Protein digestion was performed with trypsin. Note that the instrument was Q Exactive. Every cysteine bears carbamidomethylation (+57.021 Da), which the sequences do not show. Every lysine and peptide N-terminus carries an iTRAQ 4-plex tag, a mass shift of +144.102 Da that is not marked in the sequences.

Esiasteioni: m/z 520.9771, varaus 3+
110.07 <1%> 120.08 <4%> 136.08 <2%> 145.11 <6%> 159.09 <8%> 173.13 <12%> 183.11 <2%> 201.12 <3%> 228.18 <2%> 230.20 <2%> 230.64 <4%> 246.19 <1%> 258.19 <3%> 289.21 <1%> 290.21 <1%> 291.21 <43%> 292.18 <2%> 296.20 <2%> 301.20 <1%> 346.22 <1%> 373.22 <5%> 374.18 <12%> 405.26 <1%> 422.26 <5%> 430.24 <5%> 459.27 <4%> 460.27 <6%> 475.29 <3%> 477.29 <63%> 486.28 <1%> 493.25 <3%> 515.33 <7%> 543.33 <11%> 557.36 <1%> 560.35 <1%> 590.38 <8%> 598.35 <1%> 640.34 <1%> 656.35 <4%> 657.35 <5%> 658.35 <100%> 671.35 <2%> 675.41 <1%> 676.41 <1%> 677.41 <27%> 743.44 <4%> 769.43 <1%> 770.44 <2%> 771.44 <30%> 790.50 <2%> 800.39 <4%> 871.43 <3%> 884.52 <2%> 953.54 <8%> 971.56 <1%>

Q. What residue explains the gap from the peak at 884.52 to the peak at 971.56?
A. The gap is 87.04, which matches serine (S), residue mass 87.03.

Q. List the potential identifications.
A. LDGLDLISIWK 0.99

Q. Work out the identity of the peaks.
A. [(658.35, "b5"), (477.29, "y2"), (291.21, "y1"), (771.44, "b6"), (677.41, "y4"), (173.13, "IS-CO internal"), (543.33, "b4"), (590.38, "y3"), (159.09, "imm W"), (953.54, "b8-H2O"), (515.33, "a4"), (460.27, "y2-NH3"), (145.11, "tag ion"), (373.22, "b2"), (430.24, "b3"), (743.44, "a6"), (230.64, "y2-NH3++"), (201.12, "IS internal"), (258.19, "b1"), (884.52, "b7"), (183.11, "IS-H2O internal"), (790.50, "y5"), (230.20, "a1"), (640.34, "b5-H2O"), (971.56, "b8")]

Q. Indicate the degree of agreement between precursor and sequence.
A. Calculated m/z: 520.9795; error: -4.6 ppm.

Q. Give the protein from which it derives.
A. Alkaline phosphatase, tissue-nonspecific isozyme (Alpl, P09242), residues 247 to 257; number of other genes with the same peptide: 1.

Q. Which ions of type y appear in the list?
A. y1, y2, y3, y4 and y5.

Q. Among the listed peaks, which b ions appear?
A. b1, b2, b3, b4, b5, b6, b7 and b8.